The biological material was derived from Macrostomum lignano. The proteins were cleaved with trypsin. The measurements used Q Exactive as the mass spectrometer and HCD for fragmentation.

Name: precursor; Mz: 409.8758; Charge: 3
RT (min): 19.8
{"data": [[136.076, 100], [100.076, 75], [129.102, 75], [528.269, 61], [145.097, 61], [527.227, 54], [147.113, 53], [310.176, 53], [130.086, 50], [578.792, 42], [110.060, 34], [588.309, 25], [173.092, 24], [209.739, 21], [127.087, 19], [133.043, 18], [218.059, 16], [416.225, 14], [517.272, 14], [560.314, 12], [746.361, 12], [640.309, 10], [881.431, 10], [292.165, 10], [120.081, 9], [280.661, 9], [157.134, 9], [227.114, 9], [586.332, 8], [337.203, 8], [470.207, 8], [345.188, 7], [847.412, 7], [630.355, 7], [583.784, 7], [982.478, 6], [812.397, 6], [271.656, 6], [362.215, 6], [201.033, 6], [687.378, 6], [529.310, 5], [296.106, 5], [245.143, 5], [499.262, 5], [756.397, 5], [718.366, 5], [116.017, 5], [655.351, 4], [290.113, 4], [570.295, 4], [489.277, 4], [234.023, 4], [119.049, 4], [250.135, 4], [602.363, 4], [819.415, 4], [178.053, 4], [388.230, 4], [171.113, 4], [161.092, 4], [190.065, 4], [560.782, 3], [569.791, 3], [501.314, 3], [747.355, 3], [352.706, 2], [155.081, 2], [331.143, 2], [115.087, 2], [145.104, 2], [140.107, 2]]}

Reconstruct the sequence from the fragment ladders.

From precursor m/z 409.8758 and charge 3+, the neutral mass comes to 1226.606 Da.

Stepping through the y ions from the C-terminus, beginning from water plus a proton (19.018):
y1 147.113: +128.095 = K
y2 310.176: +163.063 = Y
y3 470.207: +160.031 = C(+57.02)
y4 527.227: +57.020 = G
y5 640.309: +113.082 = L/I
y7 812.397: +172.088 = a gap consistent with A + T
Step from the last y ion to MH+: 415.22 = an unassigned stretch

b ions read from the N-terminal end; the starting point is a proton (1.007):
b2 173.092: +172.085 = a gap consistent with A + T
b4 416.225: +243.133 = a gap consistent with D + K, or R + S
b5 517.272: +101.047 = T
b6 588.309: +71.037 = A

Together the steps give [172.085 Da][243.133 Da]TALGC[Carbamidomethyl]YK, with each open stretch written as its mass. Each L may be isoleucine.

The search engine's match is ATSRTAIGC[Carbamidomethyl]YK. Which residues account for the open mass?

172.085: AT, 172.085 by calculation
243.133: SR, 243.133 by calculation
Peptide mass: 1226.608 Da (calculated).

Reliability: 0.99
Annotated peaks: 136.076 Imm-Y; 129.102 y1-H2O; 528.269 y9++; 145.097 a2; 527.227 y4; 147.113 y1; 310.176 y2; 130.086 y1-NH3; 578.792 y10++; 588.309 b6; 173.092 b2; 133.043 Imm-C(cam); 218.059 int. GC[Carbamidomethyl]; 416.225 b4; 517.272 b5; 560.314 a6; 640.309 y5; 292.165 y2-H2O; 470.207 y3; 345.188 int. TSR; 812.397 y7; 499.262 b5-H2O; 570.295 b6-H2O; 489.277 a5; 250.135 b5-H2O++; 388.230 a4; 171.113 int. IG; 190.065 int. GC[Carbamidomethyl]-CO; 569.791 y10-H2O++; 155.081 b2-H2O; 331.143 int. IGC[Carbamidomethyl]